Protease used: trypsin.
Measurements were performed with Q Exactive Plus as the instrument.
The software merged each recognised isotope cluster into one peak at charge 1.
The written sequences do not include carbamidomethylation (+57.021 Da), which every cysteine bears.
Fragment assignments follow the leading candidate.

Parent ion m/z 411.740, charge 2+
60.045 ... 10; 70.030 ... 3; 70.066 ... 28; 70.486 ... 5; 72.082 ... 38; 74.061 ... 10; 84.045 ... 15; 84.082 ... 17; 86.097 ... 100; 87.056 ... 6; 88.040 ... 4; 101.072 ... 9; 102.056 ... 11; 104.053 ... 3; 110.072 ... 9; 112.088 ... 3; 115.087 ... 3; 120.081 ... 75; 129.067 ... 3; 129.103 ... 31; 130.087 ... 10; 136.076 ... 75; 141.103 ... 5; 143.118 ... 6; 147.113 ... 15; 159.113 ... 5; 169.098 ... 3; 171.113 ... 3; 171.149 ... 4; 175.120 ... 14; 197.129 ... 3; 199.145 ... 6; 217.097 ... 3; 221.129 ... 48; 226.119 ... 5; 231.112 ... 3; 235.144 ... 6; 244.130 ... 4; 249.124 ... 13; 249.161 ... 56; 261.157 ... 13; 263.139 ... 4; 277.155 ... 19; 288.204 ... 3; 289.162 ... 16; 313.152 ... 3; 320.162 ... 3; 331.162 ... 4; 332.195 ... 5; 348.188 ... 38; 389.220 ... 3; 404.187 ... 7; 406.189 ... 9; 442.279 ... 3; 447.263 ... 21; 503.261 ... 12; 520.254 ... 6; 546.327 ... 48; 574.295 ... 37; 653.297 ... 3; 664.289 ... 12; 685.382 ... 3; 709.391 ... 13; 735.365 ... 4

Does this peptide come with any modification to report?
No, none.

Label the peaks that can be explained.
  60.045 S immonium
  72.082 V immonium
  84.082 K-NH3 immonium
  86.097 L/I immonium
  87.056 N immonium
  129.103 y(1)-H2O
  130.087 y(1)-NH3
  136.076 Y immonium
  147.113 y(1)
  171.149 VV-CO internal
  199.145 VV internal
  235.144 YV-CO internal
  244.130 y(2)-NH3
  249.161 a(2)
  261.157 y(2)
  263.139 YV internal
  277.155 b(2)
  331.162 y(3)-NH3
  348.188 y(3)
  546.327 y(5)
  709.391 y(6)

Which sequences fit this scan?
{"LYVVSNK": "secure, 99%"}

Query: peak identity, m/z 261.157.
At m/z 261.157 the ion is y(2), which denotes the last 2 residues (NK), charge 1+.

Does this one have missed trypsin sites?
It has none.